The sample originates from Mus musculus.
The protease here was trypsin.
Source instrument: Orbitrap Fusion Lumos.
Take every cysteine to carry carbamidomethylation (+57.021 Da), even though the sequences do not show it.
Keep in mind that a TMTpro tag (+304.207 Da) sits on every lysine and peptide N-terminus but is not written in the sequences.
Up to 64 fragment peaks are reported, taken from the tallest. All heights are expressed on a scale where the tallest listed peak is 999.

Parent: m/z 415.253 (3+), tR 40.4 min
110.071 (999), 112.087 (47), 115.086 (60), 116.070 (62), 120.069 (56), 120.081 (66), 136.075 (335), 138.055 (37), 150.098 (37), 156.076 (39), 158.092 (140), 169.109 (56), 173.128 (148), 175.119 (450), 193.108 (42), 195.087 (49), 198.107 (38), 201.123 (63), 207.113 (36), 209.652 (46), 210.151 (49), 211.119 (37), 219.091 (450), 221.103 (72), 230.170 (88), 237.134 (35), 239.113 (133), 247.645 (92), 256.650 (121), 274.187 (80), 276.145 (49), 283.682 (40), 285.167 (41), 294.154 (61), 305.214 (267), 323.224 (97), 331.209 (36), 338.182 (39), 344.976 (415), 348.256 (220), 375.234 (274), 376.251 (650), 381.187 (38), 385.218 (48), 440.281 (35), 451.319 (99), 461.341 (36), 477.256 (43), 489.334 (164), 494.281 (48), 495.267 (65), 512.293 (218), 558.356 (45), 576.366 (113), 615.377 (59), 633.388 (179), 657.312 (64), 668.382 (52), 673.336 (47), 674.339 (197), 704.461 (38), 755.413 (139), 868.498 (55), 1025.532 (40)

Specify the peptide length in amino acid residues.
Length: 9 residues.

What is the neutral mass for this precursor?
1242.737 Da, from (m/z − 1.00728) × 3.

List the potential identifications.
#1 AISGVHTVR (0.99)

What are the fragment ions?
110.07 imm H, 112.09 imm R-17, 158.09 y1-17, 173.13 internal IS-28, 175.12 y1, 201.12 internal IS, 211.12 internal HT-28, 221.10 internal HT-18, 237.13 internal VH, 239.11 internal HT, 247.65 y4-18^2+, 256.65 y4^2+, 274.19 y2, 294.15 internal GVH, 305.21 tag ion, 338.18 internal VHT, 348.26 a1, 375.23 y3, 376.25 b1, 381.19 internal SGVH, 461.34 a2, 489.33 b2, 494.28 y4-18, 495.27 y4-17, 512.29 y4, 558.36 b3-18, 576.37 b3, 615.38 b4-18, 633.39 b4, 668.38 y6, 755.41 y7, 868.50 y8

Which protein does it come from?
Eukaryotic translation initiation factor 2 subunit 3, X-linked (Eif2s3x, Q9Z0N1), residues 60 to 68; it is shared, with other genes numbering 1.

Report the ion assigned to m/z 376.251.
m/z 376.251 is due to b1, that is, the first residue (A), charge 1+.

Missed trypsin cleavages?
No missed cleavages.

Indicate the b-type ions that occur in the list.
b1, b2, b3 and b4.